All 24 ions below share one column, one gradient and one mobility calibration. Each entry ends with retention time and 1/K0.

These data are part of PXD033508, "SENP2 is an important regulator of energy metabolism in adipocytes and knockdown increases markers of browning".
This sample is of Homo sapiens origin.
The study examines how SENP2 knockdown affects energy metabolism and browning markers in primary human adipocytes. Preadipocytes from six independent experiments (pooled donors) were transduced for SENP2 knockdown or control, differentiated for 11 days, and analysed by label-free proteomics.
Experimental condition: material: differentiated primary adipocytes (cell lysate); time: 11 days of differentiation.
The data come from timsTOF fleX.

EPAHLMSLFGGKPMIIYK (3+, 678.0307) RT 50.8 min; 1/K0 = 0.933
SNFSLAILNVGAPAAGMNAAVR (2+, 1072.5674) RT 66.2 min; 1/K0 = 1.169
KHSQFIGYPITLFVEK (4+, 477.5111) RT 52.7 min; 1/K0 = 0.785
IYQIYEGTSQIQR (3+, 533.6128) RT 26.8 min; 1/K0 = 0.833
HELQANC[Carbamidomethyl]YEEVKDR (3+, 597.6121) RT 6.8 min; 1/K0 = 0.858
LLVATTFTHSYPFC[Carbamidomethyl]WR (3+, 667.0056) RT 59.4 min; 1/K0 = 0.903
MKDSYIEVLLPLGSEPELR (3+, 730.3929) RT 64.2 min; 1/K0 = 0.907
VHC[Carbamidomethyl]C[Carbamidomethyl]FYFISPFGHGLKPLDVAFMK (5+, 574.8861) RT 66.3 min; 1/K0 = 0.884
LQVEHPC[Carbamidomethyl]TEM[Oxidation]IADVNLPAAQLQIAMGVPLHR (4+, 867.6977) RT 59.8 min; 1/K0 = 1.015
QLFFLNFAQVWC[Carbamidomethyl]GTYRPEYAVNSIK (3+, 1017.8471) RT 79.5 min; 1/K0 = 1.054
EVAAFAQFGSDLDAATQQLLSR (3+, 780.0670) RT 79.8 min; 1/K0 = 1.011
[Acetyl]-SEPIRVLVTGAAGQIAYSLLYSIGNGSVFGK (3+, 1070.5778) RT 81.8 min; 1/K0 = 1.203
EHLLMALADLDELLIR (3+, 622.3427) RT 79.9 min; 1/K0 = 0.839
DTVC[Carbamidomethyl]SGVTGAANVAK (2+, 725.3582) RT 11.4 min; 1/K0 = 0.963
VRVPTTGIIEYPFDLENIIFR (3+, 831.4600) RT 79.6 min; 1/K0 = 0.974
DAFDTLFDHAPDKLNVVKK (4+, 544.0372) RT 45.3 min; 1/K0 = 0.769
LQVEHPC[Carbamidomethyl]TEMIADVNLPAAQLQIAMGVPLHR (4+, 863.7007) RT 67.3 min; 1/K0 = 1.032
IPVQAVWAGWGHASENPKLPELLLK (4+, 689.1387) RT 65.3 min; 1/K0 = 0.920
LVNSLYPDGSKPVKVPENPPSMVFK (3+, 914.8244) RT 39.0 min; 1/K0 = 1.024
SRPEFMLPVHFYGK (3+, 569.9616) RT 43.7 min; 1/K0 = 0.851
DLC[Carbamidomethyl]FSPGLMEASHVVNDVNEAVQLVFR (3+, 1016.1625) RT 80.7 min; 1/K0 = 1.016
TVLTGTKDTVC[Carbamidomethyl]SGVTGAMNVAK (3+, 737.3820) RT 30.1 min; 1/K0 = 1.002
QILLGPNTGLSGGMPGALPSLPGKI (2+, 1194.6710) RT 68.4 min; 1/K0 = 1.262
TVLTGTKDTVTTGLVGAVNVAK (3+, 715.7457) RT 37.3 min; 1/K0 = 1.001